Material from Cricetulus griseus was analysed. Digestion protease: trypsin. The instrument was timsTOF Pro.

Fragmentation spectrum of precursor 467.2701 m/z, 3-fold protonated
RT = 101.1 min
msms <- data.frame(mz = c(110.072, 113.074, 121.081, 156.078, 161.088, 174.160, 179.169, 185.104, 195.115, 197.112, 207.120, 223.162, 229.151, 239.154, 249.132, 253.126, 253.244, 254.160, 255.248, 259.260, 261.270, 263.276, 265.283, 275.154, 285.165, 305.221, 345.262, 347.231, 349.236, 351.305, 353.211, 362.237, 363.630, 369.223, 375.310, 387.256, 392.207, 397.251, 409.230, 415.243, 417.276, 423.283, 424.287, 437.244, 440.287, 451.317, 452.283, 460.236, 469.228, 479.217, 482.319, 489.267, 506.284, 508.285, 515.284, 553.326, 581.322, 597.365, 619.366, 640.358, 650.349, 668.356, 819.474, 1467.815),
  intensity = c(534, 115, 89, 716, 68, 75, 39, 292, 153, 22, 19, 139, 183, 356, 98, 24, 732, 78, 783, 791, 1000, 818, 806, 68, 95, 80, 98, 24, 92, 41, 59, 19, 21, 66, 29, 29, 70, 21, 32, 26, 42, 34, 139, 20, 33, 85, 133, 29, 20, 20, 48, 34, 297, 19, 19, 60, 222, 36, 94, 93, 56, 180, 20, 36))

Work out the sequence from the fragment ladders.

Precursor neutral mass is 1398.788 Da (m/z 467.2701, charge state 3+).

Reading from the C-terminal end, the y series starts at water plus a proton (19.018):
y1 156.078: +137.060 = H
y2 253.126: +97.048 = P
y3 409.230: +156.104 = R
y4 506.284: +97.054 = P
y5 619.366: +113.082 = L/I
y7 819.474: +200.108 = a gap, perhaps L/I + S, or T + V
MH+ exceeds the last y ion by 580.32, corresponding to a gap, perhaps E + F, after taking off the terminal +304.21

b ions in order from the N-terminus, measured from a proton (1.007):
b1 452.283: +451.276 = F with the terminal +304.21
b2 581.322: +129.039 = E
b3 668.356: +87.034 = S

Between the cleavages of b 668.356 and y 619.366, by the precursor mass: 113.08 = L/I

The peptide that matches is [+304.2071]-FESILPRPH, with a calculated mass of 1398.794 Da. The ladders do not distinguish L from I.

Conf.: high
Labelled peaks:
110.072: imm(H)
156.078: y1
253.126: y2
392.207: y3-NH3
409.230: y3
424.287: a1
452.283: b1
506.284: y4
553.326: a2
581.322: b2
619.366: y5
640.358: a3
650.349: b3-H2O
668.356: b3
819.474: y7